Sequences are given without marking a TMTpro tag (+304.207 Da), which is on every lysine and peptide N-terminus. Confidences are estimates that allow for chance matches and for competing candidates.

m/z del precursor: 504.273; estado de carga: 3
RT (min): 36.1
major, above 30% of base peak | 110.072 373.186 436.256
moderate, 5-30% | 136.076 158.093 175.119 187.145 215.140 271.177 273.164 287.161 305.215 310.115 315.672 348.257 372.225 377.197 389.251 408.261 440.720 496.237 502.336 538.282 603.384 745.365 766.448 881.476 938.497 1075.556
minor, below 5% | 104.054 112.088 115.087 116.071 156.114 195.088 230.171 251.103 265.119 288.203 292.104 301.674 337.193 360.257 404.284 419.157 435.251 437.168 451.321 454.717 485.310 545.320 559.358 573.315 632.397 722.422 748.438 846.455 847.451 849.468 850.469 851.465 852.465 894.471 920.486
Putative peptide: MHGDYTLTLR, confident, 99%
Modified residues: only the fixed ones | Formula: C60[13C]7H108N16[15N]2O19S | Protein: Phosphatidylinositol 3-kinase regulatory subunit alpha (Pik3r1, P26450)
Fragment matches:
  104.054 M immonium
  110.072 H immonium
  112.088 R-NH3 immonium
  136.076 Y immonium
  158.093 y1-NH3
  175.119 y1
  187.145 internal TL-CO
  195.088 internal HG
  215.140 internal TL
  265.119 internal YT
  271.177 y2-NH3
  287.161 b2++
  288.203 y2
  305.215 cleaved tag
  310.115 internal HGD
  315.672 b3++
  372.225 y3-NH3
  373.186 b4++
  389.251 y3
  408.261 a1
  436.256 b1
  437.168 internal GDYT
  454.717 b5++
  485.310 y4-NH3
  496.237 b6-H2O++
  502.336 y4
  538.282 y9++
  545.320 a2
  573.315 b2
  603.384 y5
  745.365 b4
  748.438 y6-H2O
  766.448 y6
  881.476 y7
  920.486 y8-H2O
  938.497 y8
  1075.556 y9

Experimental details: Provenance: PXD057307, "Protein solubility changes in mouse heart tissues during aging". Sampled organism(s): Mus musculus. The study examines how protein solubility changes in mouse heart tissue with aging, profiling soluble and insoluble protein fractions. Samples from different ages were labeled with 18-plex TMT, pooled and fractionated, so each run holds all conditions. Sample details: material: heart tissue; fraction: 40. The protein sample was treated with trypsin for digestion. MS/MS on Q Exactive HF, fragmentation by HCD.